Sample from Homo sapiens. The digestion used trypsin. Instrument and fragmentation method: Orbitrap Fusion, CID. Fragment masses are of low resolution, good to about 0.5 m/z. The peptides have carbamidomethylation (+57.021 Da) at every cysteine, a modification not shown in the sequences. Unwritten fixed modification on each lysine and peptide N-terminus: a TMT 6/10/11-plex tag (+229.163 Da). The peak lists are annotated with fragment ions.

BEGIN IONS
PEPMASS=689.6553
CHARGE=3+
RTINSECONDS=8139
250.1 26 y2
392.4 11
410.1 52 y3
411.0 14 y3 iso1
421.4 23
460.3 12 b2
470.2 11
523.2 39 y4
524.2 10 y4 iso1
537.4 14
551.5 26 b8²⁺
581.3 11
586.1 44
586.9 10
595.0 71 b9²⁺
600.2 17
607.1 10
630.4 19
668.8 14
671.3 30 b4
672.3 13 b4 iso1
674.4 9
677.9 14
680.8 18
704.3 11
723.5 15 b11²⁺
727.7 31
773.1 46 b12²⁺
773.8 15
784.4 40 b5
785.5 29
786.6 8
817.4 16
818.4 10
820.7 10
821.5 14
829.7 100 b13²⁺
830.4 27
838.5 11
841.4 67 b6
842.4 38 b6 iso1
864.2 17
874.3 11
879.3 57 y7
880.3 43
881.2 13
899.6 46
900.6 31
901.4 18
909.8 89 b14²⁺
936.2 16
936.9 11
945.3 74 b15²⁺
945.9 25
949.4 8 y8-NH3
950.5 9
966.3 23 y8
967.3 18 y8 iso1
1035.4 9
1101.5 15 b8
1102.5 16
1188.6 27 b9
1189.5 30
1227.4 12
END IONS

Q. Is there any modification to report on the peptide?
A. Modifications to report: none.

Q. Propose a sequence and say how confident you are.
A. ETPNLGPYSPCVLCAC, almost certain